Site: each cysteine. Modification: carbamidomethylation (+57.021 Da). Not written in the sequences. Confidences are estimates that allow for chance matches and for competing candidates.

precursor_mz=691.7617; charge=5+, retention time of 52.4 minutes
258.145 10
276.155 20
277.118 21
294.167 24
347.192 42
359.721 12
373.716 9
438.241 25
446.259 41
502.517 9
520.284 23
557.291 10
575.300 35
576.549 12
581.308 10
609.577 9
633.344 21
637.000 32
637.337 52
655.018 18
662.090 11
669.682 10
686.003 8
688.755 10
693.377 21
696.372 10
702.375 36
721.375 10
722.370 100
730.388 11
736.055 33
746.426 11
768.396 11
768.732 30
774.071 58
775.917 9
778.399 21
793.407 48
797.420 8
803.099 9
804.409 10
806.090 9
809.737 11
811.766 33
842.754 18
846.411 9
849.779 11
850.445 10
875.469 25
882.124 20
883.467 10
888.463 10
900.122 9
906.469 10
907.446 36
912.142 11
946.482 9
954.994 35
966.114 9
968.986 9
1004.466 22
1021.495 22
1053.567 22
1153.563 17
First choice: HRPELIEYDKLRKDDPVTNLNNAFEVAEK as its M+1 isotope
Match confidence: highly likely
Mods: none | Chemical formula: C152H241N43O49 | Bonds covered: 19 of 28 | Taxon: Homo sapiens | Measured neutral mass: 3453.772 Da (M+1 peak)
Assignments: {"276.155": "y2+", "347.192": "y3+", "446.259": "y4+", "575.300": "y5+", "722.370": "y6+", "793.407": "y7+", "907.446": "y8+", "1021.495": "y9+", "806.090": "y21+++", "294.167": "b2+", "633.344": "b5+", "746.426": "b6+", "373.716": "b6++", "875.469": "b7+", "438.241": "b7++", "1153.563": "b9+", "775.917": "b12++", "954.994": "b15++", "637.000": "b15+++", "702.375": "b17+++", "736.055": "b18+++", "774.071": "b19+++", "811.766": "b20+++", "849.779": "b21+++", "258.145": "y2-H2O+", "557.291": "y5-H2O+", "1004.466": "y9-NH3+", "946.482": "b15-NH3++", "277.118": "internal FE", "637.337": "b15+++ isotope"}

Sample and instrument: Sample species: Homo sapiens. Sample details: strain: MDA-MB-231; material: conditioned medium (secretome); method: SILAC, Q Exactive. Enzymatic digestion was performed using trypsin. How were the ions fragmented? By HCD.